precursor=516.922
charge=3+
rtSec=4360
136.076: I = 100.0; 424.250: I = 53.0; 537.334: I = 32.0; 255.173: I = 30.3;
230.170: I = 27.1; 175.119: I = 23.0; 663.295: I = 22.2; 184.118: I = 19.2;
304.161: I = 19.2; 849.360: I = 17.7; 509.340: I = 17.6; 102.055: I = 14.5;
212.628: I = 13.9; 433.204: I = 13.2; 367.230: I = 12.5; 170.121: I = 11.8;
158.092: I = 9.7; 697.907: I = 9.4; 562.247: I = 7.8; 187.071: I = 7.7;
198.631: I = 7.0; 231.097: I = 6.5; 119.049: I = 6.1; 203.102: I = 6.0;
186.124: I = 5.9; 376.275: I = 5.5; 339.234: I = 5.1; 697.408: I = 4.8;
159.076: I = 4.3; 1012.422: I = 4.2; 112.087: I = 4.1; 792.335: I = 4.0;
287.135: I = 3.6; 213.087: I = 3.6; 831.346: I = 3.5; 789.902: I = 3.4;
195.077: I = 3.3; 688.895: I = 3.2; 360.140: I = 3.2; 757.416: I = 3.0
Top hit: (tmt)-HGLYGETEEER (prob. 99%)
Modified residues: a TMT 6/10/11-plex tag on the N-terminus; Chemical formula: C63[13C]4H102N17[15N]O24; Matched intensity: 84%; Backbone bonds with an ion: 10 of 10; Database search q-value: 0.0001; From protein: Glutathione S-transferase (GSTM3, A0A5F9DL83); Taxon: Oryctolagus cuniculus; Measured neutral mass: 1547.744 Da; Residues the ladder does not order: none
Peak annotations: 136.076 [Y immonium], 424.250 [b2], 537.334 [b3], 230.170 [whole tag], 175.119 [y1], 663.295 [y5], 184.118 [b1^2+], 304.161 [y2], 849.360 [y7], 509.340 [a3], 102.055 [E immonium], 212.628 [b2^2+], 433.204 [y3], 367.230 [b1], 158.092 [y1-NH3], 562.247 [y4], 187.071 [int(GE)], 231.097 [int(ET)], 203.102 [int(ET-CO)], 339.234 [a1], 159.076 [int(GE-CO)], 1012.422 [y8], 112.087 [R-NH3 immonium], 792.335 [y6], 287.135 [y2-NH3], 213.087 [int(ET-H2O)], 831.346 [y7-H2O], 360.140 [int(ETE)], 757.416 [b5]

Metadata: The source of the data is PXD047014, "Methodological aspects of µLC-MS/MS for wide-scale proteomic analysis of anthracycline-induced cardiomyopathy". The biological source of the sample is Oryctolagus cuniculus. The digestion used trypsin. Acquired on Q Exactive with HCD.